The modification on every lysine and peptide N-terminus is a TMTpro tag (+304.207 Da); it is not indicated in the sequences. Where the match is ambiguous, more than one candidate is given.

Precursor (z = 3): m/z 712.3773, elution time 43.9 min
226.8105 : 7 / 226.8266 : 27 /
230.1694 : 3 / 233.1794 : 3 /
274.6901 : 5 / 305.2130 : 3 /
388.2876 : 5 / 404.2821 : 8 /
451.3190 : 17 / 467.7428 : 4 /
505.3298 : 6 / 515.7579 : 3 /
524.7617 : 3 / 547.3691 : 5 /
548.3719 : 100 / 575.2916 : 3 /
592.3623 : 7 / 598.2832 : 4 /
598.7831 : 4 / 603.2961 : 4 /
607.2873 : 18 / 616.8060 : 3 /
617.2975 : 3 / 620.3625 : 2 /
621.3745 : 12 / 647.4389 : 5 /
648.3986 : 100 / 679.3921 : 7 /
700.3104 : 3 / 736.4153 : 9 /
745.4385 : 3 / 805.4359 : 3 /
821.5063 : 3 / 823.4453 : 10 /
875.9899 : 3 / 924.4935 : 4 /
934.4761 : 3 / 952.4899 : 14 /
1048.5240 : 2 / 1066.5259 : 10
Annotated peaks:
y1 +K: 451.3190
y2 +P: 548.3719
y2++: 274.6901
y3 +V: 647.4389
y5 +SS: 821.5063
b1 +V: 404.2821
b2 +T: 505.3298
b3 +S: 592.3623
b4 +S: 679.3921
b5 +G: 736.4153
b6 +S: 823.4453
b7 +E: 952.4899
b8 +N: 1066.5259
b6-H2O: 805.4359
b7-H2O: 934.4761
b8-H2O: 1048.5240
a7: 924.4935
whole tag: 305.2130
Interpretation: VTSSGSENM(ox)TSSVPK, probability 99%
Elemental formula: C76[13C]14H153N19[15N]4O33S
Monoisotopic mass: 2134.1073 Da
Precursor error: +1.3 ppm
Intensity explained: 49%
Bonds covered: 12 of 14
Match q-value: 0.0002
Precursor neutral mass: 2134.110 Da
Order taken from the database: M9-T10

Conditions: Derived from Bdellovibrio bacteriovorus HD100. The sample: strain: HD100 and K-12 MG1655; material: cell pellet; genotype: wild type; medium: Ca/HEPES buffer. Protease for the digest: trypsin. Which instrument? Orbitrap Fusion Lumos.